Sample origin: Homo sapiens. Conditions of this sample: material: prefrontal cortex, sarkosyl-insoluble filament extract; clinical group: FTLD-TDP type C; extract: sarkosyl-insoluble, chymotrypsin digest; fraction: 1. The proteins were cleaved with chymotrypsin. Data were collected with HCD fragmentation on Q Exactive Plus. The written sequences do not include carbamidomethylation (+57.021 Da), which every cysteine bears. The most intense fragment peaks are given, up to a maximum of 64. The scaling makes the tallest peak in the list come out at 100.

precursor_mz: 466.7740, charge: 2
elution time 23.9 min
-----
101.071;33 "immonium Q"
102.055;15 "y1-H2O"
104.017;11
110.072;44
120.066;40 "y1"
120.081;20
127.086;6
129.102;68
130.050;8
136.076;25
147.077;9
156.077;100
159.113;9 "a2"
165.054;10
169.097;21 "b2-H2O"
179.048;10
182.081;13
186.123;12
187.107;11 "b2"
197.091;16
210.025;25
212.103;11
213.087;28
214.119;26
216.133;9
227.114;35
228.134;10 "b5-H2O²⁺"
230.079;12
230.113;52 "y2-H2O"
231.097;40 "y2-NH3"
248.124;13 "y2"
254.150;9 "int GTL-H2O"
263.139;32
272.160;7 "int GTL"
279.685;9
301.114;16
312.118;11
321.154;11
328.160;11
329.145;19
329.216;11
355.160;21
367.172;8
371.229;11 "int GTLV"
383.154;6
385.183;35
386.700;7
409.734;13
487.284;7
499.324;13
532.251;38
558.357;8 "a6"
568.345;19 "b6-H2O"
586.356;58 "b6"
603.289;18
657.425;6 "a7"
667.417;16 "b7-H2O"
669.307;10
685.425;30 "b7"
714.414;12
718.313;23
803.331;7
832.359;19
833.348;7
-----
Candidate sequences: {"VSKGTLVQT": "confident"}
Modifications: none | Chemical formula: C40H73N11O14 | Calculated mass: 931.5338 Da | Precursor mass error: -0.4 ppm | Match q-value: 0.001 | Measured neutral mass: 931.533 Da | Specificity: one end was not made by the enzyme | Residues the ladder does not order: V1-S2, K3-L6